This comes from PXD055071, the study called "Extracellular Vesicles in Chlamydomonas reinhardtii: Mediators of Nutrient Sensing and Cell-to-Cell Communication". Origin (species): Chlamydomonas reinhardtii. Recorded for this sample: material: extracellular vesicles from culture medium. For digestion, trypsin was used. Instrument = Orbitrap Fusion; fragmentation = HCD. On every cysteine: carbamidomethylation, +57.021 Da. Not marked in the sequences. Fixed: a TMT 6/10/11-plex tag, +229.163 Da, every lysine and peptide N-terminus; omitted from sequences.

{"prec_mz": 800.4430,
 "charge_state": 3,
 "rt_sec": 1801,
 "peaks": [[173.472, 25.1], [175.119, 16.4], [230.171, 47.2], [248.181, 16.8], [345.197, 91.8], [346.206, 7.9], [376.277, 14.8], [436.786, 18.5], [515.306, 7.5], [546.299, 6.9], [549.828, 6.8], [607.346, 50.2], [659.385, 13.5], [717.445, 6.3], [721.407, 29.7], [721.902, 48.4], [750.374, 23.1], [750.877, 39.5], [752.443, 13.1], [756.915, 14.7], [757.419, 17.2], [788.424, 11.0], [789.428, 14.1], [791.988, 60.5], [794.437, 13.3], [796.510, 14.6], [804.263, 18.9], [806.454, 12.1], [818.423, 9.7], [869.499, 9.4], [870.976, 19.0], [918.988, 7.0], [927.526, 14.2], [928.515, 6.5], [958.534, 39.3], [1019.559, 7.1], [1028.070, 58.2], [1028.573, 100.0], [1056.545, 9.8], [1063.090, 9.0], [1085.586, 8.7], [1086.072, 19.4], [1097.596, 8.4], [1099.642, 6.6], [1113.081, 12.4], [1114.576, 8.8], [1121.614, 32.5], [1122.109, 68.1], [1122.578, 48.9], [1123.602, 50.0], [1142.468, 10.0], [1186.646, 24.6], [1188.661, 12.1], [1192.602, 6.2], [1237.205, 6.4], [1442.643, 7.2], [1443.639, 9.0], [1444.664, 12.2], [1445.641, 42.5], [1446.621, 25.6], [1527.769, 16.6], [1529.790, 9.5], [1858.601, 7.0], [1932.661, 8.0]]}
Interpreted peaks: 175.12 = y1 +R, 546.30 = y6, 659.39 = y7 +L, 788.42 = y8 +E, 958.53 = y10 +AV, 1186.65 = y12 +LD, 1527.77 = y15 +PED, 1028.07 = y18²⁺ +GLK, 345.20 = b1 +N[Deamidated], 515.31 = b3 +GL, 436.79 = b4²⁺ +K, 549.83 = b6²⁺ +PE, 607.35 = b7²⁺ +D, 721.41 = b9²⁺ +LD, 756.92 = b10²⁺ +A, 806.45 = b11²⁺ +V, 870.98 = b12²⁺ +E, 927.53 = b13²⁺ +L, 1056.55 = y11-NH3, 1019.56 = y18-NH3²⁺, 794.44 = prec-H2O³⁺, 230.17 = tag ion, 757.42 = b10²⁺+i, 1028.57 = y18²⁺+i
Leading candidate: N[Deamidated]GLKPEDLDAVELIGGGSR
Estimated confidence: 0.99
Molecular formula: C98[13C]8H177N25[15N]2O35; Theoretical neutral mass: 2398.3109 Da; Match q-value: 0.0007; Protein's organism: Chlamydomonas reinhardtii; Precursor neutral mass: 2398.307 Da